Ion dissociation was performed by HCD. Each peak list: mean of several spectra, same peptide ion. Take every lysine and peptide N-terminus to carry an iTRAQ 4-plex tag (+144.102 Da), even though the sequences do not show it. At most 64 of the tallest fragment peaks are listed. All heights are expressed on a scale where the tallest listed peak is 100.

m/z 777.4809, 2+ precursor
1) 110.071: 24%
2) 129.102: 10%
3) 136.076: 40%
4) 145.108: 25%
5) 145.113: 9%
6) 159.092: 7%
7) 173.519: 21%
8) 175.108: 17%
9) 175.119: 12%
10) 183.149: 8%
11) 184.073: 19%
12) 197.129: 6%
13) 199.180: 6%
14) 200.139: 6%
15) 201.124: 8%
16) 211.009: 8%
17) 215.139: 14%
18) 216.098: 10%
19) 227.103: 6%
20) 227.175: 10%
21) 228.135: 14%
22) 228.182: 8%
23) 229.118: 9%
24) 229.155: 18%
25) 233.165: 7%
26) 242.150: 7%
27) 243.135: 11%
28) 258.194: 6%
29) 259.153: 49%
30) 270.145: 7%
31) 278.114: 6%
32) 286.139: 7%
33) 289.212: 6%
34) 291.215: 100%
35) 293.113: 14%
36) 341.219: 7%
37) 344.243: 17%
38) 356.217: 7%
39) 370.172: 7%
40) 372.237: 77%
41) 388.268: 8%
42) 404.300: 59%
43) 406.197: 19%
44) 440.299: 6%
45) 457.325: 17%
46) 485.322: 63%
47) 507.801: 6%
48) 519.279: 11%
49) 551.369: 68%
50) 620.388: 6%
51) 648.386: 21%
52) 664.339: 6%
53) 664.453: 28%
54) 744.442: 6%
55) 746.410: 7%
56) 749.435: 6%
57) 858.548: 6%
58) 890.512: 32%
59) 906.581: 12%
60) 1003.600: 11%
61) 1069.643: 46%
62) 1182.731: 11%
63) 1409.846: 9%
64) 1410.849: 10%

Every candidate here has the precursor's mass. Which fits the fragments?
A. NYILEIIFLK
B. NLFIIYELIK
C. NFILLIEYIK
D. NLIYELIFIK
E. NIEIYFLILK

Choice D (NLIYELIFIK). The number of matched b and y ions is 9 for A, 6 for B, 5 for C, 13 for D and 6 for E.

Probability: 99%
Ions assigned: [(136.076, "Y immonium"), (145.108, "cleaved tag"), (199.180, "int(LI-CO)"), (215.139, "int(EL-CO)"), (227.175, "int(LI)"), (243.135, "int(EL)"), (259.153, "b1"), (291.215, "y1"), (293.113, "int(YE)"), (344.243, "a2"), (356.217, "int(ELI)"), (372.237, "b2"), (404.300, "y2"), (406.197, "int(IYE)"), (457.325, "a3"), (485.322, "b3"), (519.279, "int(LIYE)"), (551.369, "y3"), (620.388, "a4"), (648.386, "b4"), (664.453, "y4"), (890.512, "b6"), (906.581, "y6"), (1003.600, "b7"), (1069.643, "y7"), (1182.731, "y8")]